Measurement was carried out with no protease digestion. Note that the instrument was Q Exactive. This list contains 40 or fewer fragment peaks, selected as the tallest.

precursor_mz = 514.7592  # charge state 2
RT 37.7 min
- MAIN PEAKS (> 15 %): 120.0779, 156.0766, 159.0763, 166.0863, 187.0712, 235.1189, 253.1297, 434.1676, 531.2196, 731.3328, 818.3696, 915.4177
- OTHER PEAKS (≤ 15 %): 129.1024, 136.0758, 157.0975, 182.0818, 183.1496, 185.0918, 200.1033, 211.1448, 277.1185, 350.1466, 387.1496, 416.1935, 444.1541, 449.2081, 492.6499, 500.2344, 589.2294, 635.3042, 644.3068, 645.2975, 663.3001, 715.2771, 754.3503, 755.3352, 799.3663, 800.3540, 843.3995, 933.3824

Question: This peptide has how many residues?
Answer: It contains 9 residues.

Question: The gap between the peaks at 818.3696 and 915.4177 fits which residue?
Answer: The difference is 97.0481, which corresponds to proline (P), residue mass 97.0528.

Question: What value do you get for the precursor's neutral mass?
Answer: The value is 1027.504 Da, the product of (m/z − 1.00728) and 2.

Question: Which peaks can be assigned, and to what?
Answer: 156.0766: y1, 253.1297: y2, 416.1935: y3, 644.3068: y5, 731.3328: y6, 818.3696: y7, 915.4177: y8, 211.1448: b2, 500.2344: b5, 235.1189: y2-H2O, 800.3540: y7-H2O, 449.2081: y8-H2O(2+), 183.1496: a2, 157.0975: int(PS-CO), 185.0918: int(PS), 387.1496: int(PSSD), 663.3001: int(PSSDIY), 136.0758: immonium Y

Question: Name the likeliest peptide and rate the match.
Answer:
1. IPSSDIYPH (confidence 99%)

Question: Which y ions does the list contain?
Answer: y1, y2, y3, y5, y6, y7 and y8.

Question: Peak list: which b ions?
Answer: b2 and b5.

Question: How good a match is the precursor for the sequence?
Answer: The calculated m/z is 514.7560, so the error is +6.2 ppm.